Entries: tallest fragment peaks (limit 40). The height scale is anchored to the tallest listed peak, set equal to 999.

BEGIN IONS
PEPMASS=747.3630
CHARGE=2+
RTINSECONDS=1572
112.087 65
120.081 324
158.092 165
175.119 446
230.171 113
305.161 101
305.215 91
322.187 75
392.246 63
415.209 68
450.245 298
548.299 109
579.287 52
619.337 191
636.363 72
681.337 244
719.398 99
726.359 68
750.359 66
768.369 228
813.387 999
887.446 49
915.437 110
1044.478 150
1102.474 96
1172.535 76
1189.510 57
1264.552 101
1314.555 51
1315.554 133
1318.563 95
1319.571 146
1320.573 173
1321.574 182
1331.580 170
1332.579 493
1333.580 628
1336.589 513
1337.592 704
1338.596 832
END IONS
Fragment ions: imm. R-17 (112.087) | imm. F (120.081) | y1-17 (158.092) | y1 (175.119) | y2-17 (305.161) | cleaved tag (305.215) | y2 (322.187) | b1 (392.246) | y3 (450.245) | b3-18 (548.299) | y4 (579.287) | b4 (681.337) | y5 (726.359) | b5-18 (750.359) | b5 (768.369) | y6 (813.387) | a6 (887.446) | b6 (915.437) | b7 (1044.478) | y9 (1102.474) | b8 (1172.535)
Putative peptide: (+304.21)-SSSDSFEQFR [high, 99%]
Molecular formula: C58[13C]7H97N15[15N]2O23; Backbone bonds with an ion: 7 of 9; From protein: Bromodomain-containing protein 4 (BRD4, O60885); Residues: 1219-1228; Precursor neutral mass: 1492.711 Da; Order not shown by the fragments: S2-D4

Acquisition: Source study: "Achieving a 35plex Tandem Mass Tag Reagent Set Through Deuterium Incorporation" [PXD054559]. Sampled organism(s): Homo sapiens. Proteolytic enzyme: trypsin. These are HCD spectra.